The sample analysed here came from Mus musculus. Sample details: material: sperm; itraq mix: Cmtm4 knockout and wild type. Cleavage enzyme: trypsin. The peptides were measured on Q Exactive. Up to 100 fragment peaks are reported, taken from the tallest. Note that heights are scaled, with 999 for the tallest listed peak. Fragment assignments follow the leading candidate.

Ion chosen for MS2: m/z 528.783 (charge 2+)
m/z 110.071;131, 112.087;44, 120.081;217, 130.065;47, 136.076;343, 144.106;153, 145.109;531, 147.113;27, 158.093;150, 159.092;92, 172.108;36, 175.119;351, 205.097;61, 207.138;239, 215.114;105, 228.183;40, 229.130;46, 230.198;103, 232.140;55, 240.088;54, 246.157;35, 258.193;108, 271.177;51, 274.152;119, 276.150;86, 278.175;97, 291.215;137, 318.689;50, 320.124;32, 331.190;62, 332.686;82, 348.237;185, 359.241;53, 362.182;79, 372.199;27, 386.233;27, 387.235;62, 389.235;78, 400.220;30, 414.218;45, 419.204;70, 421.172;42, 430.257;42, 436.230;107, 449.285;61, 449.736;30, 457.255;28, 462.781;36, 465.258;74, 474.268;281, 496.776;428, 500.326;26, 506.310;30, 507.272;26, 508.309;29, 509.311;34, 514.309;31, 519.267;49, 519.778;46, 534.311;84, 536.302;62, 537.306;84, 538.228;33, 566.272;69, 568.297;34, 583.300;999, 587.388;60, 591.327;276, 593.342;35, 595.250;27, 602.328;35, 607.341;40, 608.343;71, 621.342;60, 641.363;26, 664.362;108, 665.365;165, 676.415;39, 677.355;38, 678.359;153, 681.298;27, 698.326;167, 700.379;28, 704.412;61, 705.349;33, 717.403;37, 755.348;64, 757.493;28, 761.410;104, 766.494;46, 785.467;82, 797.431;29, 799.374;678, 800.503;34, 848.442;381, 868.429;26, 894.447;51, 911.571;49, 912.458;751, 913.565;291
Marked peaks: 112.087 [Imm-R-NH3]; 120.081 [Imm-F]; 145.109 [tag ion]; 158.093 [y1-NH3]; 175.119 [y1]; 215.114 [y2-NH3]; 230.198 [a1]; 232.140 [y2]; 258.193 [b1]; 320.124 [int(DFG)]; 359.241 [b2]; 362.182 [y3-NH3]; 419.204 [y4-NH3]; 421.172 [int(TDFG)]; 436.230 [y4]; 474.268 [b3]; 519.778 [precursor-H2O²⁺]; 566.272 [y5-NH3]; 583.300 [y5]; 593.342 [a4]; 621.342 [b4]; 678.359 [b5]; 681.298 [y6-NH3]; 698.326 [y6]; 799.374 [y7]
Assignment: (itraq4)-ITDFGFGR
Reliability: 99%
PTMs: an iTRAQ 4-plex tag on the N-terminus
Monoisotopic mass: 1055.5522 Da
Share of listed intensity explained: 41%
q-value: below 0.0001
From protein: Testis-specific serine/threonine-protein kinase 6 (Tssk6, Q925K9)
Location: 152-159
Taxon: Mus musculus
Residues whose order the peaks leave open: none